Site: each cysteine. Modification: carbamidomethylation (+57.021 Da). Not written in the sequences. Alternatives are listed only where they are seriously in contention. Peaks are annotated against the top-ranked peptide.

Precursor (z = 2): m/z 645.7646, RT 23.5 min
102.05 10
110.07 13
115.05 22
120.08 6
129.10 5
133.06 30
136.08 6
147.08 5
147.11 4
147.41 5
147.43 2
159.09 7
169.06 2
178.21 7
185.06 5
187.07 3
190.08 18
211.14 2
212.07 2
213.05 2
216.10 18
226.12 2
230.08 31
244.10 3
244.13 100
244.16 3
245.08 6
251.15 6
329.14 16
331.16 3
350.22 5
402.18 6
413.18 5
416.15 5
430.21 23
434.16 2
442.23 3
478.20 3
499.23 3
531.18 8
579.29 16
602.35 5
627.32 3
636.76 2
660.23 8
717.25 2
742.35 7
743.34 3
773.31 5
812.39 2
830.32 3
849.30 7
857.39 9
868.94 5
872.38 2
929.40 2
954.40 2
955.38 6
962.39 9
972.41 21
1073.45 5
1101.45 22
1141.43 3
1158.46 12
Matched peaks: 133.06 y2, 190.08 y3, 849.30 y8, 962.39 y9, 230.08 b2, 329.14 b3, 442.23 b4, 579.29 b5, 742.35 b6, 857.39 b7, 972.41 b8, 1101.45 b9, 1158.46 b10, 115.05 y2-H2O, 212.07 b2-H2O, 213.05 b2-NH3, 954.40 b8-H2O, 955.38 b8-NH3, 478.20 b8-NH3^2, 1141.43 b10-NH3, 1073.45 a9, 636.76 precursor-H2O^2, 169.06 int. EG-H2O, 187.07 int. EG, 245.08 int. DE, 251.15 int. IH, 350.22 int. VIH, 416.15 int. HYD, 531.18 int. HYDD, 102.05 imm E, 110.07 imm H, 136.08 imm Y
Proposed peptides:
1. DNVIHYDDEGGG, high, 99%
Explained intensity: 55%
Specificity: one end was not made by the enzyme
Order taken from the database: D1-N2

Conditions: Sample conditions: run type: standard; material: synthetic tryptic peptide pool. Acquired on Orbitrap Fusion ETD with HCD. No biological sample was used; the peptides were synthesised.